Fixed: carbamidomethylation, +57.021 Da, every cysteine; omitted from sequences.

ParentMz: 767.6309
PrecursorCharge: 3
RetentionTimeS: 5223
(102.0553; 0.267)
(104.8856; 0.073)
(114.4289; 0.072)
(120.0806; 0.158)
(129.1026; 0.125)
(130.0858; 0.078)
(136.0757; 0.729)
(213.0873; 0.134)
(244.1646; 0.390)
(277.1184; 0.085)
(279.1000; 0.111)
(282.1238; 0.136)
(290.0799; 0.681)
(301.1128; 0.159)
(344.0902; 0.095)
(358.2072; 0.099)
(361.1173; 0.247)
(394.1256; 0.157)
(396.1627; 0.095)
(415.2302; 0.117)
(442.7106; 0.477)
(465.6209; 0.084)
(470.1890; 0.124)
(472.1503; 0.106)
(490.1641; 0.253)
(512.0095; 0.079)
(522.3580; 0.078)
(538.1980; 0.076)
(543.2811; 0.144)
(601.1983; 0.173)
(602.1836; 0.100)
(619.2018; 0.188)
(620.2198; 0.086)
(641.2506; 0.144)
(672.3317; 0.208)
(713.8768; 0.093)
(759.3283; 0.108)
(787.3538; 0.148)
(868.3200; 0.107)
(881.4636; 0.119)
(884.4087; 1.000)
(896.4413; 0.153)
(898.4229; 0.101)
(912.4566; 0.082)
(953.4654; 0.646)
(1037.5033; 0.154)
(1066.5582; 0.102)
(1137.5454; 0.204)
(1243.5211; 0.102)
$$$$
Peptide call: [+27.9949]-NM[+15.9949]AEEFEYDDEPDEQGNPK
Confidence: 90%
PTMs: formylation on the N-terminus and oxidation on M2; Elemental formula: C95H133N23O42S; Calculated monoisotopic mass: 2299.8699 Da; Precursor error: +0.4 ppm; Matched intensity: 69%; Bonds covered: 12 of 18; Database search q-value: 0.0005; Protein match: Cytochrome c1, heme protein, mitochondrial (CYT1, P07143); Location: 127-145; Measured neutral mass: 2299.871 Da; Order not fixed by the main ion series: N1-M2, F6-Y8, D9-E11, P18-K19
Annotated peaks:
102.06,E immonium
120.08,F immonium
129.10,y1-H2O
130.09,y1-NH3
136.08,Y immonium
213.09,internal-PD
244.16,y2
277.12,internal-EF
290.08,b2
344.09,b3-NH3
358.21,y3
361.12,b3
394.13,internal-YDD
415.23,y4
442.71,y8 2+
470.19,internal-PDEQ
472.15,b4-H2O
490.16,b4
543.28,y5
601.20,b5-H2O
602.18,b5-NH3
619.20,b5
641.25,internal-PDEQGN
672.33,y6
787.35,y7
884.41,y8
1243.52,y11

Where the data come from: Sample from Saccharomyces cerevisiae. The sample: material: mitochondria. Digested with trypsin. Spectra from Orbitrap Exploris 480.